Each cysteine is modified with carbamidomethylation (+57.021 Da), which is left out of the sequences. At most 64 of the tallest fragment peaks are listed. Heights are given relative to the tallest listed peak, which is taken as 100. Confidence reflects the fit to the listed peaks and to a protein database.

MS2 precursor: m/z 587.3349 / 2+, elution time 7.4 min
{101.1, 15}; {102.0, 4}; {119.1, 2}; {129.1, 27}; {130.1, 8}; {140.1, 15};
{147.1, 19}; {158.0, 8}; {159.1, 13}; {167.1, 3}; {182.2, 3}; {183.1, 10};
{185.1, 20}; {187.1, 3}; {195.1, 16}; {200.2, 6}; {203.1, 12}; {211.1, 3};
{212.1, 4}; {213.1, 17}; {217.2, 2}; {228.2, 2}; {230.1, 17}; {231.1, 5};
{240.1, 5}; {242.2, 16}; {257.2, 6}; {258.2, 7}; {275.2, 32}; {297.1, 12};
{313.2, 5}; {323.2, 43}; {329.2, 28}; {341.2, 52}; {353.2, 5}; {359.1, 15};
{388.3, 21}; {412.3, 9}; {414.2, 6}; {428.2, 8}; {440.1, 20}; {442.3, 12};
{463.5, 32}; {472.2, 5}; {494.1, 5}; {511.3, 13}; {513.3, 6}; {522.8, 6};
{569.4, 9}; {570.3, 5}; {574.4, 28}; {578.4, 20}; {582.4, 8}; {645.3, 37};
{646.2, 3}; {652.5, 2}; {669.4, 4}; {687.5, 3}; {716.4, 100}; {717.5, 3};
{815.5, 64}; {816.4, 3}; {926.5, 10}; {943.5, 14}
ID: ETQVAAWLKK 99%
PTMs: none | Molecular formula: C54H88N14O15 | Theoretical neutral mass: 1172.6554 Da | Share of listed intensity explained: 64% | Bond coverage: 9 of 9 | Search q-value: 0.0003 | Precursor neutral mass: 1172.655 Da
Fragment assignments: y1-H2O (129.1) | y1 (147.1) | immonium W (159.1) | a2 (203.1) | b2-H2O (213.1) | y2-H2O (257.2) | y2-NH3 (258.2) | y2 (275.2) | y5++ (323.2) | b3-H2O (341.2) | b3 (359.1) | y3 (388.3) | b4-H2O (440.1) | y8++ (472.2) | y9++ (522.8) | y4 (574.4) | prec-H2O++ (578.4) | b6-H2O (582.4) | y5 (645.3) | y5 13C (646.2) | y6 (716.4) | y6 13C (717.5) | y7 (815.5) | y7 13C (816.4) | y8-NH3 (926.5) | y8 (943.5)

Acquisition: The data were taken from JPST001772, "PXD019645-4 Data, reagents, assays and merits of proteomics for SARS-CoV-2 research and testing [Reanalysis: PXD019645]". Proteolysis was carried out with trypsin. Data acquired on Orbitrap Fusion Lumos. Fragment m/z values are accurate only to about 0.5.